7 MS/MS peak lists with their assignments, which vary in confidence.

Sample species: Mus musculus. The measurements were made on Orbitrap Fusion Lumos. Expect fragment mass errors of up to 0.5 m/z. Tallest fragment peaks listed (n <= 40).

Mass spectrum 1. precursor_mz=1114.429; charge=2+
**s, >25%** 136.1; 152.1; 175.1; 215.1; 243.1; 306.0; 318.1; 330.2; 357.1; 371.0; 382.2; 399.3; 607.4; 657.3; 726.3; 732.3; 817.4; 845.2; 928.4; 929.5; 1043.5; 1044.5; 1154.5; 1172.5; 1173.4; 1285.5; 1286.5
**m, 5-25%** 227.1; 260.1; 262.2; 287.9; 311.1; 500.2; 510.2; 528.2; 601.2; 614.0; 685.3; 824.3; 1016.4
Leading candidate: LEGDSDDLLEDSDS(+79.97)EEHSR - 98%
Matched intensity: 57%
Bond coverage: 8 of 18
From protein: Dual E2 ubiquitin-conjugating enzyme/E3 ubiquitin-protein ligase BIRC6 (Birc6, O88738)
Measured neutral mass: 2226.843 Da
Assigned peaks: {"928.4": "y(8)-H3PO4+", "1172.5": "y(10)-H3PO4+", "215.1": "a(2)+", "399.3": "y(3)+", "1043.5": "y(9)-H3PO4+", "1285.5": "y(11)-H3PO4+", "1173.4": "y(10)-H3PO4+ 13C", "726.3": "y(6)-H3PO4+", "732.3": "b(7)+", "1044.5": "y(9)-H3PO4+ 13C", "1286.5": "y(11)-H3PO4+ 13C", "175.1": "y(1)+", "243.1": "b(2)+", "817.4": "a(8)+", "382.2": "y(3)-NH3+", "657.3": "y(5)+", "929.5": "y(8)-H3PO4+ 13C", "510.2": "y(4)-H2O+", "824.3": "y(6)+", "528.2": "y(4)+", "262.2": "y(2)+"}

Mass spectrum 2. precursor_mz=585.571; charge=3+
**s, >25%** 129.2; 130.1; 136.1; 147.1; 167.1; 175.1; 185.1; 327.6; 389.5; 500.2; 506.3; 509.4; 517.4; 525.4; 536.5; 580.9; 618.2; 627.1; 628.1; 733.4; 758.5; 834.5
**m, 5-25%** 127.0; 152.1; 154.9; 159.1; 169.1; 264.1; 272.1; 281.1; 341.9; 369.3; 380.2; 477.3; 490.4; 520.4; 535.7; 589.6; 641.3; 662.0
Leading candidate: AS(+79.97)PS(+79.97)PPSHTDGAMLAR - 55%; or ASPS(+79.97)PPS(+79.97)HTDGAMLAR - 30%; or ASPS(+79.97)PPSHT(+79.97)DGAMLAR - 10%
From protein: Serine/threonine-protein kinase ULK1 (Ulk1, O70405)
Measured neutral mass: 1753.691 Da
Assigned peaks for the first candidate: {"627.1": "y(12)++", "506.3": "y(14)+++", "618.2": "y(6)+", "175.1": "y(1)+", "834.5": "y(8)+", "733.4": "y(7)+", "520.4": "b(10)-H3PO4++", "281.1": "y(5)++", "477.3": "y(9)-H2O++", "490.4": "y(4)+"}

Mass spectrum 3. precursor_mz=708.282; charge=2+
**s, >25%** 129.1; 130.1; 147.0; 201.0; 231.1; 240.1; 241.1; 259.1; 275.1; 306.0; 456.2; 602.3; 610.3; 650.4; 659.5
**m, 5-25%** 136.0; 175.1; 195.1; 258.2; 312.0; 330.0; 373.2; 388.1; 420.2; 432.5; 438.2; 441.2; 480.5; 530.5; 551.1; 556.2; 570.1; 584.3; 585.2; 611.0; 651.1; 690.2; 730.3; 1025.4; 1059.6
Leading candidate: EEAEEKS(+79.97)EEKQ - 99%
Matched intensity: 47%
Bond coverage: 4 of 10
From protein: Ran-specific GTPase-activating protein (Ranbp1, P34022)
Measured neutral mass: 1414.549 Da
Assigned peaks: {"129.1": "y(1)-H2O+", "147.0": "y(1)+", "259.1": "b(2)+", "275.1": "y(2)+", "602.3": "y(5)-H3PO4+", "231.1": "a(2)+", "659.5": "parent-H3PO4++", "312.0": "b(3)-H2O+", "730.3": "y(6)-H3PO4+", "330.0": "b(3)+", "530.5": "y(9)-H3PO4++", "1059.6": "y(9)-H3PO4+", "441.2": "b(4)-H2O+", "570.1": "b(5)-H2O+"}

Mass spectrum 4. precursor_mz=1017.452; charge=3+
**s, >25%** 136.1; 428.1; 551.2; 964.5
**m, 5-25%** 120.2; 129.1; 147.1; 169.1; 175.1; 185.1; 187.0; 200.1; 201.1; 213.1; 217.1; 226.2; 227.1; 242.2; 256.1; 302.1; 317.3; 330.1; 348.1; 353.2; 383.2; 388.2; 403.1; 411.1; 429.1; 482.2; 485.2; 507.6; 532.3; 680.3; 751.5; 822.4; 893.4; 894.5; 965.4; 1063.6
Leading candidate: none found
Measured neutral mass: 3049.334 Da

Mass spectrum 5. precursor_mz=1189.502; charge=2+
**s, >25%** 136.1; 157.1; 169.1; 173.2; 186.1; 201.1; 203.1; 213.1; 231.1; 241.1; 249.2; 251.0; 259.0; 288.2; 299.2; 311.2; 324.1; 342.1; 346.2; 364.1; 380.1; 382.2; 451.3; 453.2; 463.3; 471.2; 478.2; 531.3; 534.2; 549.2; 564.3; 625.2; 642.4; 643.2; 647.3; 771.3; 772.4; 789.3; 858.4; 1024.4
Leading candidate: unidentified
Measured neutral mass: 2376.989 Da

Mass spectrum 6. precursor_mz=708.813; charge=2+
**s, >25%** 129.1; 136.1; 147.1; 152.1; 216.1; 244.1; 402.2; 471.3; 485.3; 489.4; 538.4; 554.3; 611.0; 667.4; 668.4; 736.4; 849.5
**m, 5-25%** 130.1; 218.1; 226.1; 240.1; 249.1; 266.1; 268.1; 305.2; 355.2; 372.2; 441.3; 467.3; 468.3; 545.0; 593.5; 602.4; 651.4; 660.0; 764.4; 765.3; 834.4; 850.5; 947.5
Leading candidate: NEKLS(+79.97)PVS(+79.97)PSAK - 99%
Matched intensity: 59%
Bond coverage: 8 of 11
From protein: Ankyrin-2 (Ank2, Q8C8R3)
Measured neutral mass: 1415.611 Da
Assigned peaks: {"129.1": "y(1)-H2O+", "402.2": "y(4)+", "667.4": "y(7)-H3PO4+", "471.3": "y(5)-H3PO4+", "554.3": "b(5)-H3PO4+", "538.4": "y(10)-H3PO4++", "244.1": "b(2)+", "147.1": "y(1)+", "216.1": "a(2)+", "485.3": "b(4)+", "765.3": "y(7)+", "218.1": "y(2)+", "660.0": "parent-H3PO4++", "467.3": "b(4)-H2O+", "834.4": "y(8)-H3PO4+", "226.1": "b(2)-H2O+", "947.5": "y(9)-H3PO4+", "305.2": "y(3)+", "651.4": "b(6)-H3PO4+", "355.2": "b(3)-NH3+", "372.2": "b(3)+"}

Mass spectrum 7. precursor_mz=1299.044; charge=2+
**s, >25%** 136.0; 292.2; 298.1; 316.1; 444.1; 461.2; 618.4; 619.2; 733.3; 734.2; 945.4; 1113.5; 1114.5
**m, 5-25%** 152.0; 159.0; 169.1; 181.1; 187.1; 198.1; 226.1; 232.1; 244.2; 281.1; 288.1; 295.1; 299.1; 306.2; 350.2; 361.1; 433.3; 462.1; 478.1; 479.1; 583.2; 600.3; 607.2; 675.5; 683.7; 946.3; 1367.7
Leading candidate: not identified
Measured neutral mass: 2596.073 Da